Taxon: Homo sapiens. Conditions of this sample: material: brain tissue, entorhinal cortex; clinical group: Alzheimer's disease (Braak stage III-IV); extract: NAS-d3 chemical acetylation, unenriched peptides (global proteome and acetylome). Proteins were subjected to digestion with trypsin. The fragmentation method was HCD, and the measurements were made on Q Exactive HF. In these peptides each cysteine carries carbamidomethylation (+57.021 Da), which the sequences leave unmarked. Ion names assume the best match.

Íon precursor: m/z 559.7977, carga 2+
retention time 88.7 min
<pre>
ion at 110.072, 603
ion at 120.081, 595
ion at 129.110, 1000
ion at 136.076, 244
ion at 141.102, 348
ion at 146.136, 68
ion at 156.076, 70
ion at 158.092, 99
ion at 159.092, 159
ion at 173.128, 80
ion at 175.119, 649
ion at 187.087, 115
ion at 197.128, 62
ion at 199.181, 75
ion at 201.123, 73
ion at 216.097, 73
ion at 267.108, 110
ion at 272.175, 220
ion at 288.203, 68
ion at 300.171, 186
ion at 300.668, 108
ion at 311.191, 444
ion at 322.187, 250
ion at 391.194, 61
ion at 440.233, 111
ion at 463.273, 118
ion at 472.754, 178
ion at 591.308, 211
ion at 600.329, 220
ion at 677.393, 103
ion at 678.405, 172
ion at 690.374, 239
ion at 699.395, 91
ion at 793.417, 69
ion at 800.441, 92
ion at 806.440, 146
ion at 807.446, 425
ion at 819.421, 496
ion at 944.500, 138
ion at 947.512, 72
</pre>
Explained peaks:
m/z 175.12: y1 +R
m/z 391.19: y3 +TD
m/z 591.31: y5 +TV
m/z 690.37: y6 +V
m/z 819.42: y7 +E
m/z 300.17: b2 +LW
m/z 158.09: y1-NH3
m/z 272.18: a2
m/z 159.09: immonium W
Peptide matches:
- LWEVTVTDR (99%)
Mods: none; Formula: C50H79N13O16; Precursor mass error: +3.6 ppm; Matched intensity: 27%; Bonds covered: 5 of 8; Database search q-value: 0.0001; Protein match: NF-kappa-B inhibitor-interacting Ras-like protein 1 (NKIRAS1, Q9NYS0); Neutral mass: 1117.581 Da; Order not fixed by the main ion series: L1-W2, T5-V6, T7-D8